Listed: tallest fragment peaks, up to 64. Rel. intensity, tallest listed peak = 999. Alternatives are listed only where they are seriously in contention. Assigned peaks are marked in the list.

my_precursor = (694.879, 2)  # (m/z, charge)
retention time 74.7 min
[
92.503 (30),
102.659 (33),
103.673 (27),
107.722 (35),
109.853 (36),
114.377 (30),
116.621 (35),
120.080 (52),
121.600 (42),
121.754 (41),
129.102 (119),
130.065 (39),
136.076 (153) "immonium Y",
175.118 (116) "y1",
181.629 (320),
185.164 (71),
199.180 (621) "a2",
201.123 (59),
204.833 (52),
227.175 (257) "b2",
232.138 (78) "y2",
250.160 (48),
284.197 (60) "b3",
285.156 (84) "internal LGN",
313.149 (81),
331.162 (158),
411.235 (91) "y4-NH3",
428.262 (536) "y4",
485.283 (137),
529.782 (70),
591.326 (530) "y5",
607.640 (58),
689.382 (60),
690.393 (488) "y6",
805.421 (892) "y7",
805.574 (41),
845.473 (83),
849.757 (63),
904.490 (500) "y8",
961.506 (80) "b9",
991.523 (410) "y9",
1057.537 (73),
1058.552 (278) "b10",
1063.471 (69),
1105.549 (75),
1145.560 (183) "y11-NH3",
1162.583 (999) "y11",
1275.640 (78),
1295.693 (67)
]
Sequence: LLGNSVDVYPVGR
Confidence in the match: 0.99
Other candidates: none
Calculated monoisotopic mass: 1387.7460 Da | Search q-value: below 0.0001 | Stretches of unproven order: none

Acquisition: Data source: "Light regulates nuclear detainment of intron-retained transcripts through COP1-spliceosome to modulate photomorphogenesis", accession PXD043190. Organism: Arabidopsis thaliana. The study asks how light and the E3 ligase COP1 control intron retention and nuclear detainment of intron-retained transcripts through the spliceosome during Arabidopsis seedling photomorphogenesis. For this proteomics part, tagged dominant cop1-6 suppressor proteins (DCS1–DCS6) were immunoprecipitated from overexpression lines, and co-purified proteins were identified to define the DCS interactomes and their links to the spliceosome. The sample: genotype: DCS2 overexpression (YFP tag); treatment: immunoprecipitation bait DCS2 (YFP tag). The proteins were cleaved with trypsin. MS2 spectra: HCD, acquired on Orbitrap Fusion.